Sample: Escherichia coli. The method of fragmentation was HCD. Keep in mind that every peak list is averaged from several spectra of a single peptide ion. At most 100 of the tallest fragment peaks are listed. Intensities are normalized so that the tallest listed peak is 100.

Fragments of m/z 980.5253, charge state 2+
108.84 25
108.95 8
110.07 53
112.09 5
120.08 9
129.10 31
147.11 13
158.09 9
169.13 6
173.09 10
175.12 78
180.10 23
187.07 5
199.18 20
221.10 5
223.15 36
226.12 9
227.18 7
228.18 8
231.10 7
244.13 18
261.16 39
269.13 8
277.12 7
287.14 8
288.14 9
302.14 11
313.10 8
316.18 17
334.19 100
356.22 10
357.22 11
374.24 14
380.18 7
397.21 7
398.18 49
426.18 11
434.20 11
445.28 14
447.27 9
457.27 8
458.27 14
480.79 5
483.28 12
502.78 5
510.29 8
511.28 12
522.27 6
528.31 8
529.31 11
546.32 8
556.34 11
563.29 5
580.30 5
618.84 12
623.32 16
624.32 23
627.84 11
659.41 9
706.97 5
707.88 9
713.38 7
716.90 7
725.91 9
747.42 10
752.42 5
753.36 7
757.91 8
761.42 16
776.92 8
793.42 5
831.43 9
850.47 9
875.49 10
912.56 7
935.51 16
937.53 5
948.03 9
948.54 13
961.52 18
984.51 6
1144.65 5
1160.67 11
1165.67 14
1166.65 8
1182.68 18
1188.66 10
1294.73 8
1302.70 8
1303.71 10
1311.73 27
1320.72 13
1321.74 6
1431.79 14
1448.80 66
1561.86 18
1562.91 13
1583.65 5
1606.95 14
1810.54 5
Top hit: LM(+15.99)HIHEN(+0.98)RPGVLTALNK
Posterior probability: 98%
Other contenders: none found
Elemental formula: C85H142N26O25S | Calculated monoisotopic mass: 1959.0360 Da | Explained intensity: 39% | Protein's organism: Escherichia coli
Peak annotations: 147.11 y1, 261.16 y2, 374.24 y3, 445.28 y4, 546.32 y5, 659.41 y6, 912.56 y9, 1562.91 y14, 398.18 b3, 511.28 b4, 707.88 b12++, 850.47 b15++, 129.10 y1-H2O, 244.13 y2-NH3, 357.22 y3-NH3, 528.31 y5-H2O, 529.31 y5-NH3, 1165.67 y11-H2O, 1166.65 y11-NH3, 1294.73 y12-H2O, 1431.79 y13-H2O, 716.90 y13-NH3++, 334.19 b3-CH4SO, 380.18 b3-H2O, 447.27 b4-CH4SO, 713.38 b6-CH4SO, 984.51 b8-CH4SO, 483.28 a4, 948.54 prec-CH4SO++, 110.07 immonium H, 112.09 immonium R-NH3